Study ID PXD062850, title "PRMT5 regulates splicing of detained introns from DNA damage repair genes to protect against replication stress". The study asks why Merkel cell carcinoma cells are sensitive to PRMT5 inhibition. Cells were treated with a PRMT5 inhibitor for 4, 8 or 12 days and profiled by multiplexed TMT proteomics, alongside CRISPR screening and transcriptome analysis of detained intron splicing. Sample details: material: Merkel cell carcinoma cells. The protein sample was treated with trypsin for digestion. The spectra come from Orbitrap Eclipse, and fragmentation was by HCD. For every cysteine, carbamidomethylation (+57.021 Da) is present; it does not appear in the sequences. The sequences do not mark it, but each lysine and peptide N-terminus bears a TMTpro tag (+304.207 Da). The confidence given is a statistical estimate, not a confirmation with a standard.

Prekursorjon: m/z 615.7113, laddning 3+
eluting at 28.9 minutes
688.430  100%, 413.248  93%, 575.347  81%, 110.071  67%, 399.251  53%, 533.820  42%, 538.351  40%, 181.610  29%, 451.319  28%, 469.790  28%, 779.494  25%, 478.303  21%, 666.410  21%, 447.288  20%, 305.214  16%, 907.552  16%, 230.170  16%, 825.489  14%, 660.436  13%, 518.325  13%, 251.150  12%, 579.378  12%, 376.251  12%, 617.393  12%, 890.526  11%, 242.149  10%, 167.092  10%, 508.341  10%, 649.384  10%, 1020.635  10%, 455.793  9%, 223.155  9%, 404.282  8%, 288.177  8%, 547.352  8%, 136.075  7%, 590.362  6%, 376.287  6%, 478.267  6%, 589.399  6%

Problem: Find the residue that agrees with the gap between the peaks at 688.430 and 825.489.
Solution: Peak-to-peak difference 137.059; matches histidine (H), residue mass 137.059.

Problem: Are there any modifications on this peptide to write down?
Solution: No.

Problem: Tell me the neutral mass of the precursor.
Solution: Neutral mass = 3 × (m/z − 1.00728) = 1844.112 Da.

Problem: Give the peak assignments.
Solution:
y1	451.319
y2	538.351
y3	666.410
y4	779.494
y5	907.552
y6	1020.635
b1	376.251
b2	447.288
b3	575.347
b4	688.430
b5	825.489
b5++	413.248
b6++	469.790
b7++	533.820
b8++	590.362
y3-NH3	649.384
y5-NH3	890.526
a3	547.352
a4	660.436
int(LH-CO)	223.155
int(QL)	242.149
int(LH)	251.150
imm. H	110.071
intact tag	305.214

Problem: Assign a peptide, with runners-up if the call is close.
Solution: AAQLHLQLQSK
Est. probability: 0.99

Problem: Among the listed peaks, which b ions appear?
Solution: b1, b2, b3, b4, b5, b6, b7 and b8.

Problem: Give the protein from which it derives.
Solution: Alpha-soluble NSF attachment protein (NAPA, P54920), residues 68 to 78.

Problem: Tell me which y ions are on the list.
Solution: y1, y2, y3, y4, y5 and y6.